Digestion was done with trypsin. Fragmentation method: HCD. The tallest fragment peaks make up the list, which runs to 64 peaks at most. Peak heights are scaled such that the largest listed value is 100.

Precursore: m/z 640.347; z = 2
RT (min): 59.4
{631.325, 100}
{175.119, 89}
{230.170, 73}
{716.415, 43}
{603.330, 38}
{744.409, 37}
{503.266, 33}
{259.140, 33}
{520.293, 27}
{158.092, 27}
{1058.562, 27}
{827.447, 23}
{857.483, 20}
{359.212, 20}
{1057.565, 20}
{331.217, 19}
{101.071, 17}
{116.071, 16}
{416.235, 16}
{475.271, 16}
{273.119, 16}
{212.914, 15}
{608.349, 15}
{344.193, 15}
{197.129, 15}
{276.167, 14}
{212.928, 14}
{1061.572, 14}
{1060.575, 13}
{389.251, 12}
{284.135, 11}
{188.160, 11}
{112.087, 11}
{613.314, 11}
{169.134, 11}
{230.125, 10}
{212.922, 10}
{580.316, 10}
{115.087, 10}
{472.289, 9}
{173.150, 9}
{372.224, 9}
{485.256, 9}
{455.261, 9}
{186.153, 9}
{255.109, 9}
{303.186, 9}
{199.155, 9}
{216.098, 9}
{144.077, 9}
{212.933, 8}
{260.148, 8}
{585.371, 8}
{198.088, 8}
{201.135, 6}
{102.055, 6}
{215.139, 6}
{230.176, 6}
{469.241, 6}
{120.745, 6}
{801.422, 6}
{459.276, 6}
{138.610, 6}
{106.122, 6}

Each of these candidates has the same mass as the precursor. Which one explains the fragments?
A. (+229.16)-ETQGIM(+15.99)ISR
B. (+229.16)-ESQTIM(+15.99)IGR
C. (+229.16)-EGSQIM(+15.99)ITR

Answer: C
In terms of matched b and y ions, the counts are 2 for A, 2 for B and 8 for C.

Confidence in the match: very strong, 99%
Fragment ions: Q immonium 101.071; E immonium 102.055; R-NH3 immonium 112.087; y1-NH3 158.092; y1 175.119; whole tag 230.170; int GSQ-H2O 255.109; y2-NH3 259.140; int GSQ 273.119; y2 276.167; a1 331.217; b1 359.212; y3-NH3 372.224; y3 389.251; b2 416.235; y4-CH4SO 472.289; a3 475.271; b3-H2O 485.256; b3 503.266; y5-CH4SO 585.371; a4 603.330; p-CH4SO(2+) 608.349; b4-H2O 613.314; b4 631.325; a5 716.415; b5 744.409; b6-CH4SO 827.447; y8-CH4SO 857.483